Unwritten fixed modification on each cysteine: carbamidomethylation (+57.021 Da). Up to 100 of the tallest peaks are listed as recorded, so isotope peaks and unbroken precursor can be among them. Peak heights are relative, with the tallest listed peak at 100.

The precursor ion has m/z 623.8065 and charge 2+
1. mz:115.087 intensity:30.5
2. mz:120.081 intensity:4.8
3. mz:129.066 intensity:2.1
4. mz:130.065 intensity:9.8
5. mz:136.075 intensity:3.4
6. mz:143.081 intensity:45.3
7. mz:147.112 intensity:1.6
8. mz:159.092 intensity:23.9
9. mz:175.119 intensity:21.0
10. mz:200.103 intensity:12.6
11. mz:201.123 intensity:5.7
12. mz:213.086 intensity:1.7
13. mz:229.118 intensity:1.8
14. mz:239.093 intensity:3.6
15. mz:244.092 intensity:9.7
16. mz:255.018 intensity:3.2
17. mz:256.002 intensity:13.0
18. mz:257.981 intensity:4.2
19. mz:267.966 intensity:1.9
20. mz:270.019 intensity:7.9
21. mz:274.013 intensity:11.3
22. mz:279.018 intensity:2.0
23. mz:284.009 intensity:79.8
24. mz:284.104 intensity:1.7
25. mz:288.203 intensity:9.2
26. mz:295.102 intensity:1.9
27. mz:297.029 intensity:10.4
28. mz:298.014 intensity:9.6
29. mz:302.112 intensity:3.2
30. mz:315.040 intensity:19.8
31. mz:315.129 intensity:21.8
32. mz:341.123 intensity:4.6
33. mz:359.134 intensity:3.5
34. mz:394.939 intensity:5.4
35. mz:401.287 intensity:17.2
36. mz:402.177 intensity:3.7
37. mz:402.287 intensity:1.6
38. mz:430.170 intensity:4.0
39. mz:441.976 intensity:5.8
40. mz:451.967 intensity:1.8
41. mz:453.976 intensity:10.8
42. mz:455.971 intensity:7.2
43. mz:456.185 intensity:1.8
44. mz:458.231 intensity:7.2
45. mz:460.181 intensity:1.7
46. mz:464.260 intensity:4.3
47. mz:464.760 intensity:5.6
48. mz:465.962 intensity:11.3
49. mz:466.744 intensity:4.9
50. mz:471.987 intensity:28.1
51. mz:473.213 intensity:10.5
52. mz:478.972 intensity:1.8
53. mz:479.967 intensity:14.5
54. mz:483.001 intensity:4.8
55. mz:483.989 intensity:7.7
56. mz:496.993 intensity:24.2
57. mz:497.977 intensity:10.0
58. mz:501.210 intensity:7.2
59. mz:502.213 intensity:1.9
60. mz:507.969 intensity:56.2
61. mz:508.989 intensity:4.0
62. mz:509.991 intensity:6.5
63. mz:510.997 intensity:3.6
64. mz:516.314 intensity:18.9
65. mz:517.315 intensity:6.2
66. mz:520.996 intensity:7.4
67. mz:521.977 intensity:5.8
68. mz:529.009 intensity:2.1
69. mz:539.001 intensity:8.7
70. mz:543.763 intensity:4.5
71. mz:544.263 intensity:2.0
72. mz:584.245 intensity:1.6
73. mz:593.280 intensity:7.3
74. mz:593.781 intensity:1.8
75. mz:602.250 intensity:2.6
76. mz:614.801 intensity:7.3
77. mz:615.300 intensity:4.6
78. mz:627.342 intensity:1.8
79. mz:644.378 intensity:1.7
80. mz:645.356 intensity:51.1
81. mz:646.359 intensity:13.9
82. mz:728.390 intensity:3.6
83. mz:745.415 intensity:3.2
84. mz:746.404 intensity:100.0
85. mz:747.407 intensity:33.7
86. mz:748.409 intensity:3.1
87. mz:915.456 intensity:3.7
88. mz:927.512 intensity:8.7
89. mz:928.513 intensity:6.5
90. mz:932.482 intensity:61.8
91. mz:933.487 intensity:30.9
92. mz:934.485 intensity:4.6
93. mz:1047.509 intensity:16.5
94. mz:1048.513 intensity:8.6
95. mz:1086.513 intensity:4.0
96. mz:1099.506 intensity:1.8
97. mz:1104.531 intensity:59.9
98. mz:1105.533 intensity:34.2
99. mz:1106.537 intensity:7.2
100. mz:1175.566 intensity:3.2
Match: AAGDWTEN(+0.98)LIR, firm
Modifications: deamidation on N8
Molecular formula: C54H83N15O19
Mass error: -0.4 ppm
Cleavages seen: 10 of 10
Source protein: NADPH oxidase 1 (NOX1, Q9Y5S8)
Protein positions: 357-367
Fragment matches: 746.40: y6+, 932.48: y7+, 1104.53: y9+, 645.36: y5+, 143.08: b2+, 1105.53: y9+ M+1, 747.41: y6+ M+1, 933.49: y7+ M+1, 115.09: a2+, 159.09: imm W, 315.13: b4+, 175.12: y1+, 516.31: y4+, 401.29: y3+, 1047.51: y8+, 646.36: y5+ M+1, 200.10: b3+, 473.21: a5+, 244.09: internal AGD, 288.20: y2+, 1048.51: y8+ M+1, 614.80: p-H2O++, 501.21: b5+, 458.23: y7-NH3++, 1106.54: y9+ M+2, 517.32: y4+ M+1, 201.12: internal N(+0.98)L-CO, 466.74: y7++, 615.30: p-H2O++ M+1, 934.49: y7+ M+2, 543.76: y9-H2O++, 430.17: internal AGDW, 1086.51: y9-H2O+, 915.46: y7-NH3+, 728.39: y6-H2O+, 359.13: internal GDW, 302.11: internal DW, 1175.57: y10+, 748.41: y6+ M+2, 602.25: b6+, 129.07: internal AG, 544.26: y9-H2O++ M+1, 502.21: b5+ M+1, 627.34: y5-H2O+, 229.12: internal N(+0.98)L, 460.18: internal GDWT, 584.25: b6-H2O+, 402.29: y3+ M+1

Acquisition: Biological source: Homo sapiens. Enzymatic digestion was performed using trypsin. Fragmentation was carried out by HCD.